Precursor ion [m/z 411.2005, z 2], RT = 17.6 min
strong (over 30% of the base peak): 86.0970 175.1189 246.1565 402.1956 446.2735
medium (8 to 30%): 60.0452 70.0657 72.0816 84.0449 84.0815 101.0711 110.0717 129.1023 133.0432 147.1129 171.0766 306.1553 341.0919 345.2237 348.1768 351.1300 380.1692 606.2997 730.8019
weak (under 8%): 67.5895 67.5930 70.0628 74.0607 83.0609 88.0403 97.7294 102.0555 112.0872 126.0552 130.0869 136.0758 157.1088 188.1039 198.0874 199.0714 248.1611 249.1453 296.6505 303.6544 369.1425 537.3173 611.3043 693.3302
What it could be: {"QSC(+57.02)TVAR": "secure"}
PTMs: carbamidomethylation on C3
Molecular formula: C31H56N12O12S
Calculated monoisotopic mass: 820.3861 Da
Precursor error: +0.4 ppm
Intensity explained: 56%
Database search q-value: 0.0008
Protein: 55 kDa erythrocyte membrane protein (MPP1, Q00013)
Measured neutral mass: 820.386 Da
Order not fixed by the main ion series: none
Peaks accounted for: 402.1956 [precursor-H2O^2] | 246.1565 [y2] | 175.1189 [y1] | 446.2735 [y4] | 133.0432 [immonium C(cam)] | 84.0449 [immonium Q-NH3] | 345.2237 [y3] | 101.0711 [a1] | 606.2997 [y5] | 60.0452 [immonium S] | 72.0816 [immonium V] | 693.3302 [y6] | 199.0714 [b2-NH3] | 198.0874 [b2-H2O] | 303.6544 [y5^2] | 157.1088 [y1-H2O] | 112.0872 [immonium R-NH3] | 74.0607 [immonium T] | 188.1039 [a2]

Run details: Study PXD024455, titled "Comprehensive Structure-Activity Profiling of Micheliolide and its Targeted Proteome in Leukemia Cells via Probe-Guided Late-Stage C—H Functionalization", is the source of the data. Biological source: Homo sapiens. The peptides come from proteins digested with trypsin. Instrument and fragmentation method: Q Exactive Plus, HCD.